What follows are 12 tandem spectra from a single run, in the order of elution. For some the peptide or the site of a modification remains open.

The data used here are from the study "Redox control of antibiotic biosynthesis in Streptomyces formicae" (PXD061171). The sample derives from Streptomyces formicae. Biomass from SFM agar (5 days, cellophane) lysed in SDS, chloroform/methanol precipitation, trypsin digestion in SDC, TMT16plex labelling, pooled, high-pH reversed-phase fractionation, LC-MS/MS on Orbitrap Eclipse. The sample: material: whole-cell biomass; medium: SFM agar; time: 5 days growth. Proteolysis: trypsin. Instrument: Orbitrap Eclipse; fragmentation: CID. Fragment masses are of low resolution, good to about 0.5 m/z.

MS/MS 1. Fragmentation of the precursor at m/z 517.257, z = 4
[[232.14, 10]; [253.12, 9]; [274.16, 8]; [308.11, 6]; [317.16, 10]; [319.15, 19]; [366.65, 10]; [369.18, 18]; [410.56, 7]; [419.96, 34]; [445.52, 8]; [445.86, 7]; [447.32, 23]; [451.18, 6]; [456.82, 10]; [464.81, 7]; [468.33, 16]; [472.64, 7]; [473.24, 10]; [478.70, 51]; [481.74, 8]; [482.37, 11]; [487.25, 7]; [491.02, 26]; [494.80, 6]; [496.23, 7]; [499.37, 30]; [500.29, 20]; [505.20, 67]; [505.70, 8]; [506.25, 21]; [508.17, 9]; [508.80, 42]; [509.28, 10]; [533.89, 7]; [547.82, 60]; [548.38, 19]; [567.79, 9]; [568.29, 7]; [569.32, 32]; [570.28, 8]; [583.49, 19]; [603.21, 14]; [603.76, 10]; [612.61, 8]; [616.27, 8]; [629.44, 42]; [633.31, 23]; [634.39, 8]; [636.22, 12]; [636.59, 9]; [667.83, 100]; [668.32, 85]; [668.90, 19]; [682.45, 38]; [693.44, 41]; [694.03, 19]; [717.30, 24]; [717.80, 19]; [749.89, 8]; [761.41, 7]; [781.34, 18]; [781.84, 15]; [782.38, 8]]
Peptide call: no reliable match
Precursor neutral mass: 2064.999 Da

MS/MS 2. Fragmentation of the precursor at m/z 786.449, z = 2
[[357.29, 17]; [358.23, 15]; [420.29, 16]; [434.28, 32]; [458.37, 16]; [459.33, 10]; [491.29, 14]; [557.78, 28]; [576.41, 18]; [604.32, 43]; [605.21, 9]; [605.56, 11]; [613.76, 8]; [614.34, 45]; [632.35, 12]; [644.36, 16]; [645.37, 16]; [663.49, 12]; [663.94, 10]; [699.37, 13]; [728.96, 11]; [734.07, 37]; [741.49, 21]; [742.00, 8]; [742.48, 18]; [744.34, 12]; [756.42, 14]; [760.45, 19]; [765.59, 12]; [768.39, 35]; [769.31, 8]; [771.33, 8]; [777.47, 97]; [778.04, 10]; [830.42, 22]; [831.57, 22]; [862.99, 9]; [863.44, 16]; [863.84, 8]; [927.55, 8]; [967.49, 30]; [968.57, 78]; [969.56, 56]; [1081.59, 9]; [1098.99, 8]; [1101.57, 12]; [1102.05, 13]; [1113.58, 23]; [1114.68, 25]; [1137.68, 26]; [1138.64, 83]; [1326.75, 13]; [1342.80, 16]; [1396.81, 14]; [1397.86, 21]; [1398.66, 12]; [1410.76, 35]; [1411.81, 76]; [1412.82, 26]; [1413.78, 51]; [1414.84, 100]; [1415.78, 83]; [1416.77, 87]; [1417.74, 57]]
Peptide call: [+304.2071]-EGIHSVGELVAR selected as M+1
Certainty: probable
Explained intensity: 18%
Precursor neutral mass: 1570.883 Da (M+1 peak)
Peak identities: b1 434.28, y4 458.37, b2 491.29, a3 576.41, b3 604.32, b3 isotope 605.21, y6 644.36, b10^2+ 663.49, b4 741.49, y8 830.42, b6 927.55, y9 967.49, b8 1113.58, y11 1137.68, b11 1396.81

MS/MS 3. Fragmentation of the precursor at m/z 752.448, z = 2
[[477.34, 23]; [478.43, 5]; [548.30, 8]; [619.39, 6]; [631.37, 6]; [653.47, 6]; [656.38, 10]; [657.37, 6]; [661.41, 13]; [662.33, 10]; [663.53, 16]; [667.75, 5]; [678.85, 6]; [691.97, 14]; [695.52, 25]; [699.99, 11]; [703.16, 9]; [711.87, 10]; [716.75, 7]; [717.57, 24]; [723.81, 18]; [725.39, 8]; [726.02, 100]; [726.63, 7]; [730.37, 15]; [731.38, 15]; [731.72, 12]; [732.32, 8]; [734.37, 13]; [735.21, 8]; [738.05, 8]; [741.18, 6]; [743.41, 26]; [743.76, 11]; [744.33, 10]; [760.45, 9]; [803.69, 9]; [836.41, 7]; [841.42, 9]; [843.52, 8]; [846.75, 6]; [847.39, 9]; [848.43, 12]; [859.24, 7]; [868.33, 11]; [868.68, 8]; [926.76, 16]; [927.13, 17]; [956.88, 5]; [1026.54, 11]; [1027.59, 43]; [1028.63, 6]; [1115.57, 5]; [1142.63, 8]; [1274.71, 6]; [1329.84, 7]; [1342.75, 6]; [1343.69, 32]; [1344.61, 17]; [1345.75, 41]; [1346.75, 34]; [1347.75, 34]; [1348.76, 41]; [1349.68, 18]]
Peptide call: unidentified
Precursor neutral mass: 1502.881 Da

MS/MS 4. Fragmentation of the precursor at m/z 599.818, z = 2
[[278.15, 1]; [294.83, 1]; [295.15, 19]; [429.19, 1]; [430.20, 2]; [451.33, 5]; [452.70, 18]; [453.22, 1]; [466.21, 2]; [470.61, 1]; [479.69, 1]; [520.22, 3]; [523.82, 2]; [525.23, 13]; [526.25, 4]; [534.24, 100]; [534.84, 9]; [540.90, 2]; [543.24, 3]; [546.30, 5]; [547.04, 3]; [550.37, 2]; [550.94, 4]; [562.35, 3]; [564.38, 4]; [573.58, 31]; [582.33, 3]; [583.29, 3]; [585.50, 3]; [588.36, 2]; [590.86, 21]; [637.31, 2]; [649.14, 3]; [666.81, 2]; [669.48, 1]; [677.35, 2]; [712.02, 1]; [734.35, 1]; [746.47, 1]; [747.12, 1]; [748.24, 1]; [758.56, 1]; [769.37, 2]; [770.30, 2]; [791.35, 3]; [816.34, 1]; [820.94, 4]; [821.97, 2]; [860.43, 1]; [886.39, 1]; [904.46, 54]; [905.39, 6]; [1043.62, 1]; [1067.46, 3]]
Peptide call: [+304.2071]-EGADGGLYL
Certainty: probable
Explained intensity: 58%
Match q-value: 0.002
Source protein: Putative ATPase (KY5_1602, A0A291Q4D4)
Species: Streptomyces formicae
Precursor neutral mass: 1197.621 Da
Peak identities: y2 295.15, a3 534.24, b3 562.35, prec-H2O^2+ 590.86, y6 637.31, b4 677.35, b5 734.35, b6 791.35, b7 904.46, b7 isotope 905.39, b8 1067.46

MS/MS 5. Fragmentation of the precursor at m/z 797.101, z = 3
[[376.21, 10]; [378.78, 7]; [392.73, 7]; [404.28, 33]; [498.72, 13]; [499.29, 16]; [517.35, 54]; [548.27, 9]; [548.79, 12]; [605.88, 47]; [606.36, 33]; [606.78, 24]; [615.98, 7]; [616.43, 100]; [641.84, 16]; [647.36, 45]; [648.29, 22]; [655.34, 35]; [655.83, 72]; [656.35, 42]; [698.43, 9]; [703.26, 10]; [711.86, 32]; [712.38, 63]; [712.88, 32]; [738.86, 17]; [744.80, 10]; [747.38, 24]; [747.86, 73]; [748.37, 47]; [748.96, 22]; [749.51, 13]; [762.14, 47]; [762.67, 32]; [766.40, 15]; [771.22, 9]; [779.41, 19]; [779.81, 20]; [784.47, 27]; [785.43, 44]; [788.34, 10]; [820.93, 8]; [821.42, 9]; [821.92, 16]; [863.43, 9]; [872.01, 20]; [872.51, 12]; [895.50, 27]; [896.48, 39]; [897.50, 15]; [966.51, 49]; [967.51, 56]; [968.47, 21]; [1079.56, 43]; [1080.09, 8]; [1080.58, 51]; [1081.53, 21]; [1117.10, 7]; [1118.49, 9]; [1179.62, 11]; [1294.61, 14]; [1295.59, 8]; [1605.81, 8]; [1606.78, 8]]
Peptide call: unassigned
Precursor neutral mass: 2388.281 Da

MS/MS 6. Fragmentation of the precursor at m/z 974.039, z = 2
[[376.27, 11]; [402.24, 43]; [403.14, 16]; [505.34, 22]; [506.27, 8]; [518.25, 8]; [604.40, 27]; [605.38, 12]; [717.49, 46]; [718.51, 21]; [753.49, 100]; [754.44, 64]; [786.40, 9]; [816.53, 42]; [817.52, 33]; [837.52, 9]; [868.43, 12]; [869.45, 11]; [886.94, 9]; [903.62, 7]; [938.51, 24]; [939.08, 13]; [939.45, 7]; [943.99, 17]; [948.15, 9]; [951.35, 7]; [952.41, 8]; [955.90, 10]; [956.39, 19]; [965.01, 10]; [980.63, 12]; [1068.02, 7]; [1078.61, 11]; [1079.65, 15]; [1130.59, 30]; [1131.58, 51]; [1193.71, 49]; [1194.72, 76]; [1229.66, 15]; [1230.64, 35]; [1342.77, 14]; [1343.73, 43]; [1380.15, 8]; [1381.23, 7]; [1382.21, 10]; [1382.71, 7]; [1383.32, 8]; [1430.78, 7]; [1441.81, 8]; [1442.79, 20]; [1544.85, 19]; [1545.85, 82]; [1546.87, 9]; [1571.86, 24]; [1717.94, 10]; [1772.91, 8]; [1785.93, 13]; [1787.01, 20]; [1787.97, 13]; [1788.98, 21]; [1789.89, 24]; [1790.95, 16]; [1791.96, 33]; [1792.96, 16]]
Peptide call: no confident match
Precursor neutral mass: 1946.063 Da

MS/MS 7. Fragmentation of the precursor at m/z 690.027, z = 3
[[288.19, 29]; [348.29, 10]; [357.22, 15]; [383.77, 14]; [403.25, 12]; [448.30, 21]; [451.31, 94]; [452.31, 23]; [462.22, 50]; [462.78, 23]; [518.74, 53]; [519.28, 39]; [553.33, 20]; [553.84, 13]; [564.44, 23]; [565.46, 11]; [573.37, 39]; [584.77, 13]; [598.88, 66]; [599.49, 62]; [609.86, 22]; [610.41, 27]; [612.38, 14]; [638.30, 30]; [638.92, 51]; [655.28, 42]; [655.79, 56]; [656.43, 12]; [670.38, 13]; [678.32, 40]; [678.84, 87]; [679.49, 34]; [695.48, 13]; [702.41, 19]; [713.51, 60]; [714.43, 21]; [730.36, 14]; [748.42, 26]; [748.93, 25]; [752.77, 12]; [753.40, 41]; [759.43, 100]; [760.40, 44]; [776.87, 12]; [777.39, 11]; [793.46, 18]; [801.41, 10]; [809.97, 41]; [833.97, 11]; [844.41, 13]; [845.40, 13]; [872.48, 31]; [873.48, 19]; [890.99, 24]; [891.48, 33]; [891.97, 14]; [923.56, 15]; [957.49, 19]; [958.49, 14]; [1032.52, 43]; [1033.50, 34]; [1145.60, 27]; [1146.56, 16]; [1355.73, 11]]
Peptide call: no confident match
Precursor neutral mass: 2067.059 Da

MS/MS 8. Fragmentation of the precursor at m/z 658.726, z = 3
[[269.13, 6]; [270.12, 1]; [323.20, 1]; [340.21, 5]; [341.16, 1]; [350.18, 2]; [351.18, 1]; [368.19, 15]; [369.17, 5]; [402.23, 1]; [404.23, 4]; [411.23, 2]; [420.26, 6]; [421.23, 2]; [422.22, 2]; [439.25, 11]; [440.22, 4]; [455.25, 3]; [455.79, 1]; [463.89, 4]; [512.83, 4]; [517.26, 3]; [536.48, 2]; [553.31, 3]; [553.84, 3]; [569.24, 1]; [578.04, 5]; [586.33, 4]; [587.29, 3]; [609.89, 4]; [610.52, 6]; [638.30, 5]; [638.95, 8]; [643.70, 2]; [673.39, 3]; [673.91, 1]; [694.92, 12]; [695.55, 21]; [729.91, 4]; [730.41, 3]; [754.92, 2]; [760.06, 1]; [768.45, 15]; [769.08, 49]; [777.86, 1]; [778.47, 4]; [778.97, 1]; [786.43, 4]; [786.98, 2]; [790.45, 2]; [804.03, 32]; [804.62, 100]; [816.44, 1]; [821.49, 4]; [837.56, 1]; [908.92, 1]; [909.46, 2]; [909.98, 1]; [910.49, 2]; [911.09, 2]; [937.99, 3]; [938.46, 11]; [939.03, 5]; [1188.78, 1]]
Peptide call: unassigned
Precursor neutral mass: 1973.156 Da

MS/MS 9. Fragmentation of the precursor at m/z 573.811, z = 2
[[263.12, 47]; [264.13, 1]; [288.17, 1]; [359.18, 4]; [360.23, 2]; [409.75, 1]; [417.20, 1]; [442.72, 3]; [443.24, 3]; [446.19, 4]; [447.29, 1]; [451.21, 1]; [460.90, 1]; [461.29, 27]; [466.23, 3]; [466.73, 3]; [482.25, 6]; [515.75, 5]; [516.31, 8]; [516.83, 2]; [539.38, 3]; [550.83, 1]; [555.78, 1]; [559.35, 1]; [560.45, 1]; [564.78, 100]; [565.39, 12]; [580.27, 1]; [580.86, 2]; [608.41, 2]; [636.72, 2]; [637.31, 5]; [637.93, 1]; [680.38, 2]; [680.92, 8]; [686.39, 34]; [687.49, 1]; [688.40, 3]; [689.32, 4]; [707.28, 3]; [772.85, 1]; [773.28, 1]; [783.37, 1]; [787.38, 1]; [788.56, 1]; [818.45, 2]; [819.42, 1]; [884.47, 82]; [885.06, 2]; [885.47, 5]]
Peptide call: no peptide assigned
Precursor neutral mass: 1145.607 Da

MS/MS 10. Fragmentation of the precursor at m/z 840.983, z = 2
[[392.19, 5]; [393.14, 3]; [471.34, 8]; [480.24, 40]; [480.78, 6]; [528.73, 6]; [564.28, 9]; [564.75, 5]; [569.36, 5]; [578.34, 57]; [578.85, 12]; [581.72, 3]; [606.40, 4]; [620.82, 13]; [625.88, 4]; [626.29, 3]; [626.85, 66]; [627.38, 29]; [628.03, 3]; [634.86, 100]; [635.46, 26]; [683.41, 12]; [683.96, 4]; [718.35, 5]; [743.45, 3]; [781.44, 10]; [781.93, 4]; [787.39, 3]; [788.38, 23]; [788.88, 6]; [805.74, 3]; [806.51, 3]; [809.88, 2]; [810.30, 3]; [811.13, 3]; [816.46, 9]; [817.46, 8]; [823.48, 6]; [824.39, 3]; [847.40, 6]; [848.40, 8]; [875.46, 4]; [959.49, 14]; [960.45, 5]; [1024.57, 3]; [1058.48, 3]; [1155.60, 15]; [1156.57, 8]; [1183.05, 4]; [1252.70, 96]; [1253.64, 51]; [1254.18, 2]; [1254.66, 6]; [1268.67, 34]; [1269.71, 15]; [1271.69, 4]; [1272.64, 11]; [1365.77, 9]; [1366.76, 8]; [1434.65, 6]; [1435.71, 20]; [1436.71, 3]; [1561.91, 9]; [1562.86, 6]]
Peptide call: not identified
Precursor neutral mass: 1679.951 Da

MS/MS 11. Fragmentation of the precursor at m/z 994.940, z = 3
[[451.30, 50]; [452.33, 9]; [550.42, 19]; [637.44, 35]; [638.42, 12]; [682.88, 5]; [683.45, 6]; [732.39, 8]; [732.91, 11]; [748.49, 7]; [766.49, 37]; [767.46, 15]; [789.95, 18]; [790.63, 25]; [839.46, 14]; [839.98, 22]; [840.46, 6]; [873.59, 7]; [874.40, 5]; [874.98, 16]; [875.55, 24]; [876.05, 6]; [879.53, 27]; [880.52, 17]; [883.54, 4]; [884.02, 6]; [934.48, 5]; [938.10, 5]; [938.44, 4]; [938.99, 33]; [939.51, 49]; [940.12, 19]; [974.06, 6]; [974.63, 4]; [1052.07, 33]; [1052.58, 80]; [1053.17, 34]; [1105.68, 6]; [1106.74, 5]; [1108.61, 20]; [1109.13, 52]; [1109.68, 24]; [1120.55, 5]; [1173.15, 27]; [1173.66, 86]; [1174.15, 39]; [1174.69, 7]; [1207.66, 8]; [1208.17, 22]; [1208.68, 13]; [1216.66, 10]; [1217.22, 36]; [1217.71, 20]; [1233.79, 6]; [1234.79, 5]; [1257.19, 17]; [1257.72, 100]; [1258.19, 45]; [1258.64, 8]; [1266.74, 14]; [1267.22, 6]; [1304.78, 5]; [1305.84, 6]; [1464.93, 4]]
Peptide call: none found
Precursor neutral mass: 2981.798 Da

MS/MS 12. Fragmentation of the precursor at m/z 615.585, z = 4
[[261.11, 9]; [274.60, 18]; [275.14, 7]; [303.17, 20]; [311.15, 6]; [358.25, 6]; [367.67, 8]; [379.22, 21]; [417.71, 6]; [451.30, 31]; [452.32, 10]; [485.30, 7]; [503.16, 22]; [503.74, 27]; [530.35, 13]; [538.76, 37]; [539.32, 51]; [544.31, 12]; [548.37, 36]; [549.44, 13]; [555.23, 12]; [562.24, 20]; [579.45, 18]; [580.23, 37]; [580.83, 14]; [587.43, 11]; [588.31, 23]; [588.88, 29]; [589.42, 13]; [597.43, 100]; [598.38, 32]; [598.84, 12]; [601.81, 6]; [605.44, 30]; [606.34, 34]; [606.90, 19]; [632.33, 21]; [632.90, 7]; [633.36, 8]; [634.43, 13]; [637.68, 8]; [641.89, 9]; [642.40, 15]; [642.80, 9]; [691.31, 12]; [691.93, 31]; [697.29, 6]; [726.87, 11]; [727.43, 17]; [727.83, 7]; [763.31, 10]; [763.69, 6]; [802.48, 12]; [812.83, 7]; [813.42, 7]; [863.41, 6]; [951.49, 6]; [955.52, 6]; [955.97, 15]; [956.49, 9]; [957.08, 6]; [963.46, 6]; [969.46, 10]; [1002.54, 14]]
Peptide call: unidentified
Precursor neutral mass: 2458.311 Da